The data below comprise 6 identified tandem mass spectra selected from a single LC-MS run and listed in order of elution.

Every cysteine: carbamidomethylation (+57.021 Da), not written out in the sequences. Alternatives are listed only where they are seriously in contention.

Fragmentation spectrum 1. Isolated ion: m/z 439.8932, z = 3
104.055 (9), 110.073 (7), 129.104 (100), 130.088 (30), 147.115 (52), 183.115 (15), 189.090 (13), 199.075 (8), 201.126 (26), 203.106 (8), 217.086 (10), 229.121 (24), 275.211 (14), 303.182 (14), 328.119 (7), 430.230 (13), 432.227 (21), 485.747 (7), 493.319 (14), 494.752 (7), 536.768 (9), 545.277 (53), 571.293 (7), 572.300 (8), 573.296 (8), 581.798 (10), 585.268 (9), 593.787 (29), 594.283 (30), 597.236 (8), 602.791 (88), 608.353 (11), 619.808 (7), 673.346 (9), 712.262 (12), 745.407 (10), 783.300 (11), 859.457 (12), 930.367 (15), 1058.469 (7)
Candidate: IDTENHDAFKK
Estimated confidence: 99%
Ion assignments: 110.073 (imm(H)) | 129.104 (y1-H2O) | 130.088 (y1-NH3) | 147.115 (y1) | 189.090 (internal DT-CO) | 199.075 (internal DT-H2O) | 201.126 (a2) | 217.086 (internal DT) | 229.121 (b2) | 275.211 (y2) | 430.230 (y7 2+) | 485.747 (y8-H2O 2+) | 493.319 (y4) | 494.752 (y8 2+) | 536.768 (y9-NH3 2+) | 545.277 (y9 2+) | 593.787 (y10-H2O 2+) | 594.283 (y10-NH3 2+) | 602.791 (y10 2+) | 608.353 (y5) | 745.407 (y6) | 859.457 (y7)

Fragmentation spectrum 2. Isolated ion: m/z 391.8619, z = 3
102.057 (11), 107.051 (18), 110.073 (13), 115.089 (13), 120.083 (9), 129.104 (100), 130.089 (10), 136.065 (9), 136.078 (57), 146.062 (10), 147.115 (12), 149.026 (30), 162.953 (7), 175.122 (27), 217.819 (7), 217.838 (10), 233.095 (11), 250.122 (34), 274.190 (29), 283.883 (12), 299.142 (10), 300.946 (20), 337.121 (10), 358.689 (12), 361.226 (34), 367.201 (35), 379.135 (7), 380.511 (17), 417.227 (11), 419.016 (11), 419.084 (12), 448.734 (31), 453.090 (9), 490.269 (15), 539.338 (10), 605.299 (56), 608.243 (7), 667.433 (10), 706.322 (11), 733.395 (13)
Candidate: NYYKDESVR
Estimated confidence: 99%
Ion assignments: 102.057 (imm(E)) | 136.078 (imm(Y)) | 175.122 (y1) | 250.122 (a2) | 274.190 (y2) | 358.689 (y6-NH3 2+) | 361.226 (y3) | 367.201 (y6 2+) | 448.734 (y7 2+) | 490.269 (y4) | 605.299 (y5) | 733.395 (y6)

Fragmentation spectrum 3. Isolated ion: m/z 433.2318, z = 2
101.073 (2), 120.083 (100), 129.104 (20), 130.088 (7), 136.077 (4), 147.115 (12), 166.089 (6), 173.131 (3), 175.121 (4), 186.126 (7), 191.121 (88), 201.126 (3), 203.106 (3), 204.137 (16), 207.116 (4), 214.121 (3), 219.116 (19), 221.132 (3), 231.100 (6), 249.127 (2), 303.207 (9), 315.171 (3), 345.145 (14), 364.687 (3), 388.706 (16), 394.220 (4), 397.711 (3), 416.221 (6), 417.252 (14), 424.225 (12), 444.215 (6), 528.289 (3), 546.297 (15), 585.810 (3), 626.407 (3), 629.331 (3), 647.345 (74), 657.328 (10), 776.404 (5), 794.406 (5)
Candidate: AFTENVGK
Estimated confidence: 99%
Ion assignments: 120.083 (imm(F)) | 129.104 (y1-H2O) | 130.088 (y1-NH3) | 147.115 (y1) | 186.126 (y2-H2O) | 191.121 (a2) | 203.106 (internal TE-CO) | 204.137 (y2) | 214.121 (internal NV) | 219.116 (b2) | 221.132 (internal FT-CO) | 231.100 (internal TE) | 249.127 (internal FT) | 303.207 (y3) | 315.171 (y6-H2O 2+) | 345.145 (internal TEN) | 388.706 (y7-H2O 2+) | 397.711 (y7 2+) | 417.252 (y4) | 424.225 (prec-H2O 2+) | 444.215 (internal TENV) | 528.289 (y5-H2O) | 546.297 (y5) | 629.331 (y6-H2O) | 647.345 (y6) | 776.404 (y7-H2O)

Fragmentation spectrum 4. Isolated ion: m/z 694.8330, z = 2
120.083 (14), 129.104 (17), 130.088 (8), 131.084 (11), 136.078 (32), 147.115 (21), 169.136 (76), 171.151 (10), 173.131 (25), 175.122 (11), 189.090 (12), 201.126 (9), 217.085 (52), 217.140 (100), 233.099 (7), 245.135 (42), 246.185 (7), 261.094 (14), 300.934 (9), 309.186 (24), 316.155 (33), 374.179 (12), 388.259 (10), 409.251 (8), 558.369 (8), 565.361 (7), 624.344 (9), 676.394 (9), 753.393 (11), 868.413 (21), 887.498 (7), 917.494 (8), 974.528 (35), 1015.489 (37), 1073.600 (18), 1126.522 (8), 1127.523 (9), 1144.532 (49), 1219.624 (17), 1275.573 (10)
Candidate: LMEFDENTYVK
Estimated confidence: 99%
Ion assignments: 120.083 (imm(F)) | 129.104 (y1-H2O) | 130.088 (y1-NH3) | 136.078 (imm(Y)) | 147.115 (y1) | 217.140 (a2) | 233.099 (internal ME-CO) | 245.135 (b2) | 246.185 (y2) | 261.094 (internal ME) | 374.179 (b3) | 409.251 (y3) | 624.344 (y5) | 753.393 (y6) | 868.413 (y7) | 1015.489 (y8) | 1126.522 (y9-H2O) | 1127.523 (y9-H2O 13C) | 1144.532 (y9) | 1275.573 (y10)

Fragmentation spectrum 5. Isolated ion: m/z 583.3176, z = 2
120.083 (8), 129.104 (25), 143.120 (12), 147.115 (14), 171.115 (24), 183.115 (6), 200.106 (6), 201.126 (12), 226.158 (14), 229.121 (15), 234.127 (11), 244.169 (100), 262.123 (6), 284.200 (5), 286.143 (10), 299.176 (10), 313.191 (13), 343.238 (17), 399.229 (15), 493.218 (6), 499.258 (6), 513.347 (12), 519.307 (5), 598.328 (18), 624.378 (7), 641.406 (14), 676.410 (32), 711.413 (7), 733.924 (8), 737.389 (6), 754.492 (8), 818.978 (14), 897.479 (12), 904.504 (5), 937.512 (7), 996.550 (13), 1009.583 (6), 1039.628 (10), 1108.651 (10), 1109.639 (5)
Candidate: LDSLDFNLTK
Estimated confidence: 90%
Ion assignments: 120.083 (imm(F)) | 147.115 (y1) | 201.126 (a2) | 229.121 (b2) | 343.238 (y3-H2O) | 737.389 (y6) | 937.512 (y8)

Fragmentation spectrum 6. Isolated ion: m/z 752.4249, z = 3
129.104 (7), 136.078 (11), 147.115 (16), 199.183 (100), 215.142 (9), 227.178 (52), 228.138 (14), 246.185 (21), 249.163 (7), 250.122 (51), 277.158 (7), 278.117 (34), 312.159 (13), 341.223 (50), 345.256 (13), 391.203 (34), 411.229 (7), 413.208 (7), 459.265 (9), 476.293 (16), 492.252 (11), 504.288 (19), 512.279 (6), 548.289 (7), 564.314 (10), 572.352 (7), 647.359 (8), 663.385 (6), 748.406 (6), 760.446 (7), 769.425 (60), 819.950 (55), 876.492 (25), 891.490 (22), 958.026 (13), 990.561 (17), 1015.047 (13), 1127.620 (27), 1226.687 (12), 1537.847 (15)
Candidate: LLNYITPDVVHVMMNGIVVK
Estimated confidence: 99%
Ion assignments: 129.104 (y1-H2O) | 136.078 (imm(Y)) | 147.115 (y1) | 199.183 (a2) | 215.142 (internal IT) | 227.178 (b2) | 228.138 (internal LN) | 246.185 (y2) | 249.163 (internal YI-CO) | 250.122 (internal NY-CO) | 277.158 (internal YI) | 278.117 (internal NY) | 312.159 (internal PDV) | 341.223 (b3) | 345.256 (y3) | 391.203 (internal LNY) | 411.229 (internal PDVV) | 413.208 (internal TPDV) | 476.293 (a4) | 492.252 (internal NYIT) | 504.288 (b4) | 548.289 (internal PDVVH) | 564.314 (y10 2+) | 647.359 (internal PDVVHV) | 663.385 (y12 2+) | 748.406 (b13 2+) | 760.446 (y7) | 769.425 (y14 2+) | 819.950 (y15 2+) | 876.492 (y16 2+) | 891.490 (y8) | 958.026 (y17 2+) | 990.561 (y9) | 1015.047 (y18 2+) | 1127.620 (y10) | 1226.687 (y11) | 1537.847 (y14)

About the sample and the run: Experimental condition: material: bacterial cells; medium: meat simulation medium; time: exponential growth phase. The proteins underwent trypsin digestion. These are HCD spectra acquired on Q Exactive HF-X.